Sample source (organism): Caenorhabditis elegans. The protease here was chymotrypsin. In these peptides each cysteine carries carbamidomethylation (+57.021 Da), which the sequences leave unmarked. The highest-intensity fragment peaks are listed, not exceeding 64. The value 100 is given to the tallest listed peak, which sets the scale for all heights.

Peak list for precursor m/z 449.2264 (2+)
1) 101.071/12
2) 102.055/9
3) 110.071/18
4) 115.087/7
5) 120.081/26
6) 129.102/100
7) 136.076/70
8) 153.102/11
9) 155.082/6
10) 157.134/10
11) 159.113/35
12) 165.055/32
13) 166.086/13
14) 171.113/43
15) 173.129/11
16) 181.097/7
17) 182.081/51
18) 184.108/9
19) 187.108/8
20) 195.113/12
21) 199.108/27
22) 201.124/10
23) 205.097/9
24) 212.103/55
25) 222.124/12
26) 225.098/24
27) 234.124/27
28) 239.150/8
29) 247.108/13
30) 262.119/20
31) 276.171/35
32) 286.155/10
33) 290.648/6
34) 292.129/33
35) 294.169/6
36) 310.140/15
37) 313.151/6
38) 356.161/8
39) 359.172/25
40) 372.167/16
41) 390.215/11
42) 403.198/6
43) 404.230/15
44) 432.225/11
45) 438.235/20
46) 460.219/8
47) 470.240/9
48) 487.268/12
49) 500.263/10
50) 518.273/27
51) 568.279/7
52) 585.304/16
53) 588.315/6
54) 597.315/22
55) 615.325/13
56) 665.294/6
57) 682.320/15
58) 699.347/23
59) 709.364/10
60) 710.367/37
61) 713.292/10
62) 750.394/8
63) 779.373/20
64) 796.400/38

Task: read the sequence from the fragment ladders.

Precursor m/z 449.2264 at 2+ works out to 896.438 Da neutral mass.

y series, C-terminal end first, starting from the mass of water plus a proton (19.018):
y1 182.081: +163.063 = Y
y2 310.140: +128.059 = Q
y3 438.235: +128.095 = K
y4 585.304: +147.069 = F
y5 699.347: +114.043 = N
y6 796.400: +97.053 = P
From the last y ion to the intact peptide (MH+): 101.05 = T

b series, read from the N-terminus, starting from a proton (1.007):
b2 199.108: +198.101 = a mass that would fit P + T
b3 313.151: +114.043 = N
b4 460.219: +147.068 = F
b5 588.315: +128.096 = K
Remaining mass between the last b ion and MH+ - H2O: 291.12 = a mass that would fit Q + Y

matched_peptide = TPNFKQY; calculated_mass = 896.439 Da.

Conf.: firm
Labelled peaks: 182.081 = y1, 310.140 = y2, 438.235 = y3, 585.304 = y4, 699.347 = y5, 796.400 = y6, 199.108 = b2, 313.151 = b3, 460.219 = b4, 588.315 = b5, 292.129 = y2-18, 568.279 = y4-17, 682.320 = y5-17, 779.373 = y6-17, 181.097 = b2-18, 171.113 = a2, 432.225 = a4, 359.172 = internal-PNF, 390.215 = internal-NFK, 404.230 = internal-FKQ, 487.268 = internal-PNFK, 518.273 = internal-NFKQ, 615.325 = internal-PNFKQ, 101.071 = imm(Q), 120.081 = imm(F), 136.076 = imm(Y)